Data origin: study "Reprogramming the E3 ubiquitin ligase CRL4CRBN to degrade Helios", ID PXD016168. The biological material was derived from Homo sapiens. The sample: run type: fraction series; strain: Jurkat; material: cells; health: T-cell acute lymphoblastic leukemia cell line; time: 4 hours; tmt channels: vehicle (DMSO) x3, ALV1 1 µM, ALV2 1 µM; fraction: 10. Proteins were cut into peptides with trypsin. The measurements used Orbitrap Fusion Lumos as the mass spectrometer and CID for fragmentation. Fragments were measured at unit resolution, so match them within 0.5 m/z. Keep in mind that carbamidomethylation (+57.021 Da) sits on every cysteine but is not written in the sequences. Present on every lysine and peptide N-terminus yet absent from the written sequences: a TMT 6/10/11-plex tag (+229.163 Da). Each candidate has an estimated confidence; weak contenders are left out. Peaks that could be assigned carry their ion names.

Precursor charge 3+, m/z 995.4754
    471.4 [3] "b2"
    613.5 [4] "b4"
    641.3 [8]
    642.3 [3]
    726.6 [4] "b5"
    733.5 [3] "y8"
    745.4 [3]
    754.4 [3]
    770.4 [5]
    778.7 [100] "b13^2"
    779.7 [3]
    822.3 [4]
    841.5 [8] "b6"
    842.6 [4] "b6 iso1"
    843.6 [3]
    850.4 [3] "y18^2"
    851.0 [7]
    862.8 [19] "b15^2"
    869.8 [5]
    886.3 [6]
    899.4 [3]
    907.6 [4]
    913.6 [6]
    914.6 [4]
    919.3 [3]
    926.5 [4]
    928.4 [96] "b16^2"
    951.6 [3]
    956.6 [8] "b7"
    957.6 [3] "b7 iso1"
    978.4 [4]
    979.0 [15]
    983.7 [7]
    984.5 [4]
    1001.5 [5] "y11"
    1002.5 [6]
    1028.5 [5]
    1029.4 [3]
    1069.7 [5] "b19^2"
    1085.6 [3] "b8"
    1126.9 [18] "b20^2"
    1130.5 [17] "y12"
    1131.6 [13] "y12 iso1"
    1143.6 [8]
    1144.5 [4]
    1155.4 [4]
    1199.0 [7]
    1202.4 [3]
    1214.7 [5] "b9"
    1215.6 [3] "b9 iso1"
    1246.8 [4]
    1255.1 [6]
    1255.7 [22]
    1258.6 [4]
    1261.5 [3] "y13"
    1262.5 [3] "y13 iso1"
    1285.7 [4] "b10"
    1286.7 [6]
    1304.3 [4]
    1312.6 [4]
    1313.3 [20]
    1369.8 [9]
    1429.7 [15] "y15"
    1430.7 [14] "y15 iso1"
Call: LQAALDDEEAGGRPAMEPGNGSLDLGGD [almost certain]
Calculated mass: 2983.4032 Da; Precursor mass error: +0.4 ppm; Share of listed intensity explained: 62%; Backbone bonds with an ion: 14 of 27; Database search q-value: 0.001; Protein: Heterogeneous nuclear ribonucleoprotein U (HNRNPU, Q00839); Residues: 38-65; Residues the ladder does not order: L1-Q2, G11-R13, P14-A15, P18-G19, G21-D28